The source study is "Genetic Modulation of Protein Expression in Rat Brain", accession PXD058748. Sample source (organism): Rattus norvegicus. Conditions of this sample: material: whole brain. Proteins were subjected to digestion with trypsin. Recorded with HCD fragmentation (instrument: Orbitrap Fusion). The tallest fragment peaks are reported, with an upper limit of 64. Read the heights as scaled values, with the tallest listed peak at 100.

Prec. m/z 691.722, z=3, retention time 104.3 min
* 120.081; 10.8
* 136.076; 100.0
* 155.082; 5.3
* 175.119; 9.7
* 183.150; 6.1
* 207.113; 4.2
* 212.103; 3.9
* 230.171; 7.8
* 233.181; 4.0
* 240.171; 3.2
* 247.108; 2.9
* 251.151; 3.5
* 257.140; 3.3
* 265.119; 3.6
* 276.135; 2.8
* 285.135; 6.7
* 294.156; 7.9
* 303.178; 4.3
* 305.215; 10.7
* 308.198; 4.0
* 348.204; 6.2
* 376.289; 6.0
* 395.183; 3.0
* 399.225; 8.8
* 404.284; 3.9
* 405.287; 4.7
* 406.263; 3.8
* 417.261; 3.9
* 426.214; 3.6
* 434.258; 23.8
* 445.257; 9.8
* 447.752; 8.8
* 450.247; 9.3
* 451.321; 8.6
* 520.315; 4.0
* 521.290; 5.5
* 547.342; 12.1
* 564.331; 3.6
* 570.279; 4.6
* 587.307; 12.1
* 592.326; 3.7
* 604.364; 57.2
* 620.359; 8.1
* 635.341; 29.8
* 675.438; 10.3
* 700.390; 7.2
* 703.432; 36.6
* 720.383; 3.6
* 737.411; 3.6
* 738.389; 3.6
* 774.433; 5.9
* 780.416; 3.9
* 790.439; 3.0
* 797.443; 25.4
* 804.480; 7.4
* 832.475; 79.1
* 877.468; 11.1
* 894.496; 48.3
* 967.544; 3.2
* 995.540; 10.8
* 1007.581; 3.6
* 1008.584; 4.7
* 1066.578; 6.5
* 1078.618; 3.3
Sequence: [+304.2071]-ELGVEYALPPLHFQR
Match confidence: very high, 99%
PTMs: a TMTpro tag on the N-terminus; Elemental formula: C91[13C]7H150N22[15N]2O25; Theoretical neutral mass: 2072.1380 Da; Share of listed intensity explained: 80%; Bonds covered: 14 of 14; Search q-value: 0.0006; Order not shown by the fragments: none
Marked peaks: {"120.081": "imm(F)", "136.076": "imm(Y)", "175.119": "y1", "251.151": "int LH", "257.140": "int HF-CO", "276.135": "int FQ", "285.135": "int HF", "294.156": "y4++", "303.178": "y2", "305.215": "whole tag", "308.198": "int LPP", "348.204": "int PLH", "399.225": "y6++", "406.263": "a1", "434.258": "b1", "445.257": "int PPLH", "447.752": "y7++", "450.247": "y3", "547.342": "b2", "570.279": "y4-NH3", "587.307": "y4", "592.326": "int PPLHF", "604.364": "b3", "675.438": "a4", "700.390": "y5", "703.432": "b4", "720.383": "int PPLHFQ", "780.416": "y6-NH3", "797.443": "y6", "804.480": "a5", "832.475": "b5", "877.468": "y7-NH3", "894.496": "y7", "967.544": "a6", "995.540": "b6", "1007.581": "y8", "1066.578": "b7", "1078.618": "y9"}